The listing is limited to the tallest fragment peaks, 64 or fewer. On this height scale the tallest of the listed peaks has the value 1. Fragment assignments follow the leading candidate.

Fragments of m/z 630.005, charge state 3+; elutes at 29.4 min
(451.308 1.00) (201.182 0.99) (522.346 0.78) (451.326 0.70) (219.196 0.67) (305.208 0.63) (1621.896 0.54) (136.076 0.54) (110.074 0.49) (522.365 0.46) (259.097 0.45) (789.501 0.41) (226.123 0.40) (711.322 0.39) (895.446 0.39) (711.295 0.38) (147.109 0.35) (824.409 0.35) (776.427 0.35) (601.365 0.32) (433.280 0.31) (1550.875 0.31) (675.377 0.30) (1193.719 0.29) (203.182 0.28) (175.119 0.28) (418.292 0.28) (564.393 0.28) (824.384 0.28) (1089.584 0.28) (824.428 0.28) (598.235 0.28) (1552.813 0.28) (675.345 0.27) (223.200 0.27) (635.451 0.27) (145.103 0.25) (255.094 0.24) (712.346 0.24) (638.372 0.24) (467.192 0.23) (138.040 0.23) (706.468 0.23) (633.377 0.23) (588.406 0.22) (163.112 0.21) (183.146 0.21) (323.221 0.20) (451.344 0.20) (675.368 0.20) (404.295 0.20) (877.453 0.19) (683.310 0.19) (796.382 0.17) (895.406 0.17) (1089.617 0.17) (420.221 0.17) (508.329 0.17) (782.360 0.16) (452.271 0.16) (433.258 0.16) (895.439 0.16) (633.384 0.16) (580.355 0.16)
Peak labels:
- y1, 451.326
- y2, 522.346
- y3, 635.451
- y4, 706.468
- b4, 467.192
- b5, 598.235
- b6, 711.322
- b7, 824.409
- b8, 895.439
- y9-H2O²⁺, 580.355
- H immonium, 110.074
Peptide matches: {"VHDDMLLAASEALAK(+304.21)": "almost certain, 99%"}
PTMs: an iTRAQ 8-plex tag on K15 | Elemental formula: C75[13C]7H138N21[15N]O26S | Theoretical neutral mass: 1887.0079 Da | Explained intensity: 19% | Measured neutral mass: 1886.993 Da | Residues whose order the peaks leave open: V1-D4, A9-E11

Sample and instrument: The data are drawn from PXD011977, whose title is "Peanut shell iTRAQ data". The material is from Arachis hypogaea. Enzyme used for proteolysis: trypsin. What were the spectra measured on? TripleTOF 5600.